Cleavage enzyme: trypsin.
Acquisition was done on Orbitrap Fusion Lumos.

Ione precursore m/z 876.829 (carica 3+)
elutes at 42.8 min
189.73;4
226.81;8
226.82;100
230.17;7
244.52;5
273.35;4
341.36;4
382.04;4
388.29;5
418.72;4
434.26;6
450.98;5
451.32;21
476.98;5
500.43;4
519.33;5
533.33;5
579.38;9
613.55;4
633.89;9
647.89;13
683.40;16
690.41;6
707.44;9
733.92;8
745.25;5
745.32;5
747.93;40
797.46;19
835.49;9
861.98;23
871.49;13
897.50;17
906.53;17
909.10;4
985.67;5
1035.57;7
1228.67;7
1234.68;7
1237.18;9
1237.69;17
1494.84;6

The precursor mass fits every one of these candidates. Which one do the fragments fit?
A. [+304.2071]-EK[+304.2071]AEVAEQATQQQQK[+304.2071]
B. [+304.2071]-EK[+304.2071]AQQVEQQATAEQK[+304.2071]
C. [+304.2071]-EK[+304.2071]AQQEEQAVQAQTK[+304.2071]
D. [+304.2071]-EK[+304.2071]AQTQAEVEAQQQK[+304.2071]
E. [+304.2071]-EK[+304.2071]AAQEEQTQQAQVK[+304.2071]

[+304.2071]-EK[+304.2071]AQTQAEVEAQQQK[+304.2071], listed as D. Matches among the b and y ions: 7 for A, 4 for B, 3 for C, 15 for D and 3 for E.

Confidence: 99%
Explained peaks: y1+ +K[+304.2071] (451.32) | y2+ +Q (579.38) | y3+ +Q (707.44) | y4+ +Q (835.49) | y5+ +A (906.53) | y6+ +E (1035.57) | b1+ +[+304.2071]-E (434.26) | b4++ +K[+304.2071]AQ (533.33) | b6++ +TQ (647.89) | b7++ +A (683.40) | b8+ +E (1494.84) | b8++ (747.93) | b9++ +V (797.46) | b10++ +E (861.98) | b11++ +A (897.50) | y3-NH3+ (690.41)